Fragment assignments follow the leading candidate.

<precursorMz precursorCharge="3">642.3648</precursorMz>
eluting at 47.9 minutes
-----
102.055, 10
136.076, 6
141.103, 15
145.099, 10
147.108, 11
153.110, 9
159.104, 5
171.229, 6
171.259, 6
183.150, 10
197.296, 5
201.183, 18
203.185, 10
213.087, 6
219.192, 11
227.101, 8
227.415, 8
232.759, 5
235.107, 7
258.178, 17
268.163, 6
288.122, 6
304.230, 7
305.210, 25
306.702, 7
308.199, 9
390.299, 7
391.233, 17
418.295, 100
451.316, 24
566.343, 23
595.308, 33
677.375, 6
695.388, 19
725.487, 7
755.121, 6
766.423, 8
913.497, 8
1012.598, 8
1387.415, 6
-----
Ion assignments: y1 +K[iTRAQ8plex] at 451.316, y2 +D at 566.343, y3 +E at 695.388, y4 +A at 766.423, y5 +F at 913.497, b1 +[iTRAQ8plex]-L at 418.295, b4 +PPL at 725.487, b7 +TAD at 1012.598, y3-H2O at 677.375, a1 at 390.299, internal-PPL at 308.199, internal-PPLTAD at 595.308, imm E at 102.055, cleaved tag at 305.210
Ranking: {"[iTRAQ8plex]-LPPLTADFAEDK[iTRAQ8plex]": "high"}
Chemical formula: C74[13C]14H141N19[15N]2O26
Monoisotopic mass: 1924.0767 Da
Mass error: -2.1 ppm
Bond coverage: 7 of 11
Observed mass: 1924.073 Da
Specificity: one end was not made by the enzyme
Order not shown by the fragments: P2-L4, T5-D7

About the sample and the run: The sample derives from Capra hircus. Proteolysis: trypsin. Mass spectrometer: Q Exactive HF.